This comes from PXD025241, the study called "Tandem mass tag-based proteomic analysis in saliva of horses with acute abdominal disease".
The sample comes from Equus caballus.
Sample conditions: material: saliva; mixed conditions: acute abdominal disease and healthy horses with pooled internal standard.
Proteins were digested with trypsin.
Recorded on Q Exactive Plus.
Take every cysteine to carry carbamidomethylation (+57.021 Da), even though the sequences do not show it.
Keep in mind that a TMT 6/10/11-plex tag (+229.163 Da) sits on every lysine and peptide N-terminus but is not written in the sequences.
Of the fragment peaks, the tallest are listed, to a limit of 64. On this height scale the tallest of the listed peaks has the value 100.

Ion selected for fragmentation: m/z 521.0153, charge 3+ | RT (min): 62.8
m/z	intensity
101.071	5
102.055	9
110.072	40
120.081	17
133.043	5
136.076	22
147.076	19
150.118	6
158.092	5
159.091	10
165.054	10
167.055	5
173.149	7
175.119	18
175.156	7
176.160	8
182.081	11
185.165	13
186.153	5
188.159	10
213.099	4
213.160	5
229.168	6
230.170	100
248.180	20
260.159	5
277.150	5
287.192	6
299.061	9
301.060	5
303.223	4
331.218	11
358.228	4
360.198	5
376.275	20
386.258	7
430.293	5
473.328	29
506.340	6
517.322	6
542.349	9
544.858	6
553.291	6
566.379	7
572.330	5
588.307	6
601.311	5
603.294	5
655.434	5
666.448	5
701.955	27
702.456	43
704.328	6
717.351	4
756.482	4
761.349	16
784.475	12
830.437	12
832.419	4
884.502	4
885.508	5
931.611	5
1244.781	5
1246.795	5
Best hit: TVSITKPK
Reliability: 65%
Next best: anything else 35%
Precursor neutral mass: 1560.024 Da
Peak assignments:
230.170 → cleaved tag
303.223 → a1
331.218 → b1
376.275 → y1
430.293 → b2
473.328 → y2
517.322 → b3
544.858 → b6^2
566.379 → y6^2